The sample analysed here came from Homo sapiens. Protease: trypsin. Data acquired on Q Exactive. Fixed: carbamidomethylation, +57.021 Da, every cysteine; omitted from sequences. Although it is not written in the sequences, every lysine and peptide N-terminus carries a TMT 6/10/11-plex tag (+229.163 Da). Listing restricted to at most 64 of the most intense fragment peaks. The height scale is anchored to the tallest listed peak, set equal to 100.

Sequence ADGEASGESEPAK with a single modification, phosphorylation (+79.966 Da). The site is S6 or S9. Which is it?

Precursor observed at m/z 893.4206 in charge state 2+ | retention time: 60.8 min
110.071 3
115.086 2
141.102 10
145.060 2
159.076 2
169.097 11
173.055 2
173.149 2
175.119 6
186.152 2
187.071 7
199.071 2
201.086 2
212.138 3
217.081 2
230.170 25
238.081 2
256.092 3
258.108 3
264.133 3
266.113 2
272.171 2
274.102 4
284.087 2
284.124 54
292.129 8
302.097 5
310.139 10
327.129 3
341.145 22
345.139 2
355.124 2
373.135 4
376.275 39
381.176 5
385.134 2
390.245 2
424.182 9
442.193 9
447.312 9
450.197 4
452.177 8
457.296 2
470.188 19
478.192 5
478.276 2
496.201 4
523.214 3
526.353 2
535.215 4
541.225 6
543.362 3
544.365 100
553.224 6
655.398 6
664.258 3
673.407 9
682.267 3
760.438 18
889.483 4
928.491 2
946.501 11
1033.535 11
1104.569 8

When tested against y5 at 760.438, y6 at 889.483 and y7 at 946.501, the placement at S6 holds and the placement at S9 does not. The modification is located at S6, i.e. ADGEAS(ph)GESEPAK.

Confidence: high
Peak assignments: y3 at 544.365, y1 at 376.275, tag ion at 230.170, y5 at 760.438, y7 at 946.501, y2 at 447.312, y4 at 673.407, y4-H2O at 655.398, int DGE at 302.097, int GES at 274.102, int DGEA at 373.135, y6 at 889.483, int GEA at 258.108, int GES-H2O at 256.092, y3-H2O at 526.353, y7-H2O at 928.491, int DGE-H2O at 284.087